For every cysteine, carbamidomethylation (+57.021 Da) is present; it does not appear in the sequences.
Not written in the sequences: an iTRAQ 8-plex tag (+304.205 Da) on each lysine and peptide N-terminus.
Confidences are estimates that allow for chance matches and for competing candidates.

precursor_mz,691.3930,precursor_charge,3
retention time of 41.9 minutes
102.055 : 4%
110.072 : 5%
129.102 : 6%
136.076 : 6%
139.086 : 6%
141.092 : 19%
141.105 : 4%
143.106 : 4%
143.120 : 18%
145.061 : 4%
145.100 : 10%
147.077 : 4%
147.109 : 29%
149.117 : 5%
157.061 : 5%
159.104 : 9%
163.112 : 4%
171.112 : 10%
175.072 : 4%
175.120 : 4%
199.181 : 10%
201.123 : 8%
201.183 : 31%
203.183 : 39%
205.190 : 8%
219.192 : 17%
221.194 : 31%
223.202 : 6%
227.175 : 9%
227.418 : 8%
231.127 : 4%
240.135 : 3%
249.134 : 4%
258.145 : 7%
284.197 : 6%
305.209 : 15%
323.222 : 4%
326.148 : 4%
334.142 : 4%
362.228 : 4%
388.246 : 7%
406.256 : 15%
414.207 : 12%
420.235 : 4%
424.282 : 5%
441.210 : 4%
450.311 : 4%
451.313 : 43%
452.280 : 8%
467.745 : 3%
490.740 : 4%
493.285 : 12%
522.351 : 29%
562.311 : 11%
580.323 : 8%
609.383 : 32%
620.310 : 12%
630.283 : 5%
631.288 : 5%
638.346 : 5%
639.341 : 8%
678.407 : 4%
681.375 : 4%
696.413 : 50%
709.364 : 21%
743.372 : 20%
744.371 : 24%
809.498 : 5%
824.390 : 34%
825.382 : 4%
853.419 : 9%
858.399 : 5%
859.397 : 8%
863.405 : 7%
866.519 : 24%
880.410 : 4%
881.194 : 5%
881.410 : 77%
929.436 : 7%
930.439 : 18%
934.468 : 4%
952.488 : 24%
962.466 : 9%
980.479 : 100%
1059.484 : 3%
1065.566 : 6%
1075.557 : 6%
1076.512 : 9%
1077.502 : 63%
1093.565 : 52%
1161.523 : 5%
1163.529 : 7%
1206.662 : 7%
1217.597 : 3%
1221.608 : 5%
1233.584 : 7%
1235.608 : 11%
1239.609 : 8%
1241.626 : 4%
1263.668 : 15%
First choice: TSSEN[+0.9840]GVLLGISSAK (99%)
PTMs: deamidation on N5 | Elemental formula: C75[13C]14H154N22[15N]2O31 | Precursor error: -2.4 ppm | Explained intensity: 51% | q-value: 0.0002
Peak assignments: 451.313: y_1+, 522.351: y_2+, 609.383: y_3+, 696.413: y_4+, 809.498: y_5+, 866.519: y_6+, 406.256: b_1+, 493.285: b_2+, 580.323: b_3+, 709.364: b_4+, 824.390: b_5+, 881.410: b_6+, 980.479: b_7+, 1093.565: b_8+, 1263.668: b_10+, 678.407: y_4-H2O+, 562.311: b_3-H2O+, 863.405: b_6-H2O+, 962.466: b_7-H2O+, 1075.557: b_8-H2O+, 853.419: a_6+, 952.488: a_7+, 1065.566: a_8+, 171.112: int LG, 199.181: int LL-CO, 201.123: int IS, 227.175: int LL, 240.135: int GIS-H2O, 258.145: int GIS, 284.197: int LLG, 102.055: immonium E, 305.209: intact tag

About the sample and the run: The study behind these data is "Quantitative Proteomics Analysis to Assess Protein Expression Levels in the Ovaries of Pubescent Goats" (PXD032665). Species of origin: Capra hircus. Recorded for this sample: strain: Anhui white goat; material: ovary; itraq mix: prepubertal and pubertal ovaries. The protein sample was treated with trypsin for digestion. Spectrometer: Q Exactive HF.